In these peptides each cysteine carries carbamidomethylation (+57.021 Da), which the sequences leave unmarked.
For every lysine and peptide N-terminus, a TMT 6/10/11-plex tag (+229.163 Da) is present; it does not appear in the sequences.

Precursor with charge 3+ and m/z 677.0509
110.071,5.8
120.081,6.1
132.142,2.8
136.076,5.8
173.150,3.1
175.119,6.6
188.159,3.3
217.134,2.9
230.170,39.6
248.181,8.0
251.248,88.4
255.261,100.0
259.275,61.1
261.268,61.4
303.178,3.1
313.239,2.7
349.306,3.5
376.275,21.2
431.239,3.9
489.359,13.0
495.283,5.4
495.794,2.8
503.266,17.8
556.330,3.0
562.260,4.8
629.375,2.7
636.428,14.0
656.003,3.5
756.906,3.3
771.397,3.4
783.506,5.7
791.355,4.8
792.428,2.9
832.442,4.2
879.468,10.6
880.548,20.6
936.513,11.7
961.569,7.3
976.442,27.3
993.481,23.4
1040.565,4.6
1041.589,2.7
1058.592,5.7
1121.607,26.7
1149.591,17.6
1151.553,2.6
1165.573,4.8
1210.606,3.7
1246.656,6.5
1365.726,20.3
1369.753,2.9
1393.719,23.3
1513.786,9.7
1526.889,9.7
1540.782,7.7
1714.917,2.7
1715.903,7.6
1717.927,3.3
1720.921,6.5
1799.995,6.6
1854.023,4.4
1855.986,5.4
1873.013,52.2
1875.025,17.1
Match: TGDKECPFFIK - 0.99
Mods: only the fixed ones
Molecular formula: C85[13C]12H152N17[15N]3O24S
Calculated monoisotopic mass: 2028.1323 Da
Precursor error: -0.7 ppm
Cleavages seen: 7 of 10
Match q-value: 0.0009
Protein: Retinitis pigmentosa 9 protein homolog (rp9, P97762)
Protein positions: 107-117
Organism: Mus musculus
Interpreted peaks: 230.170 (intact tag), 1121.607 (a6), 1393.719 (b8), 376.275 (y1), 880.548 (y5), 1365.726 (a8), 503.266 (b3), 1149.591 (b6), 636.428 (y3), 489.359 (y2), 1526.889 (y8), 1540.782 (b9), 1246.656 (b7), 120.081 (immonium F), 783.506 (y4), 495.283 (b5^2)

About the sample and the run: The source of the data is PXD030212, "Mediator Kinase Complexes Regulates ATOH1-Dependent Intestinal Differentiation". The sample was sourced from Mus musculus. The study asks how the Mediator kinases CDK8 and CDK19 control intestinal secretory cell differentiation. Mouse small intestinal organoids lacking both kinases were compared with wild-type organoids by phospho-proteomics, and Mediator and SWI/SNF interactors were identified by immunoprecipitation (MED1, MED12, ARID1A, IgG controls). The one deposited run is a TMT-multiplexed mix of conditions. Experimental condition: material: small intestinal organoids. The protease here was trypsin. The mass spectrometer was Orbitrap Exploris 480.